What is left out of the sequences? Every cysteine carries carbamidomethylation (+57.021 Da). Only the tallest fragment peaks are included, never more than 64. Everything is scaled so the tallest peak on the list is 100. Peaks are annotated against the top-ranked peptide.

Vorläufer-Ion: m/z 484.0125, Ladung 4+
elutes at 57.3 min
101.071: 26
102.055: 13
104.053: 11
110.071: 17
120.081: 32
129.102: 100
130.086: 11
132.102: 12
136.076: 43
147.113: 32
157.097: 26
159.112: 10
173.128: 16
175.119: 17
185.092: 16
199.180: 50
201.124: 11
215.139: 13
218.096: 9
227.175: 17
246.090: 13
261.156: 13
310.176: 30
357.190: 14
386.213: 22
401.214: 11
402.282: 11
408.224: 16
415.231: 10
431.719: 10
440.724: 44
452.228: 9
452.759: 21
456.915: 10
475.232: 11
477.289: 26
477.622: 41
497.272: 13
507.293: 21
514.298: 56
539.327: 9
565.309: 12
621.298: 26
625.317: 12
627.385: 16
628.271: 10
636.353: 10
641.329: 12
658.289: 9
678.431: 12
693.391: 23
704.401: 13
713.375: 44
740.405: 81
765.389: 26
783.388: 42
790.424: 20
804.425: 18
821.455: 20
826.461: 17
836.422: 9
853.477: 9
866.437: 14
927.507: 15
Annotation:
  104.05 imm M
  110.07 imm H
  175.12 y1
  357.19 y7++
  386.21 y4
  565.31 b5
  713.38 y7
  826.46 y8
  927.51 y9
Ranking: {"LKDAHPGSTVTILT[Dehydrated]MGPGR": "less likely"}
Neutral mass: 1932.021 Da

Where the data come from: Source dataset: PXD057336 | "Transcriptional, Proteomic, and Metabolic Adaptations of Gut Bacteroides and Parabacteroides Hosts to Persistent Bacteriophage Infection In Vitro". Enzyme used for proteolysis: trypsin. Instrument: Orbitrap Exploris 480 (fragmentation by HCD).